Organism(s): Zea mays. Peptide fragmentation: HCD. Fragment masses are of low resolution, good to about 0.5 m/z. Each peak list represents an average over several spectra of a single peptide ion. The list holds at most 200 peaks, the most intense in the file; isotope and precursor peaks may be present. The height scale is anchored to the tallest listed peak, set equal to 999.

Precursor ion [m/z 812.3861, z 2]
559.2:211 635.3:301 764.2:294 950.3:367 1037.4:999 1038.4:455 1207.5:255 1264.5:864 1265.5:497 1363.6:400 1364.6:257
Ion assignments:
| m/z | ion |
|---|---|
| 559.2 | a6+ |
| 635.3 | y5+ |
| 764.2 | y6+ |
| 950.3 | y7+ |
| 1037.4 | y8+ |
| 1038.4 | y8+ M+1 |
| 1207.5 | y10+ |
| 1264.5 | y11+ |
| 1265.5 | y11+ M+1 |
| 1363.6 | y12+ |
| 1364.6 | y12+ M+1 |
Top candidate: LFVGGISWETDEDR
Estimated confidence: confident
Formula: C72H106N18O25 | Theoretical neutral mass: 1622.7577 Da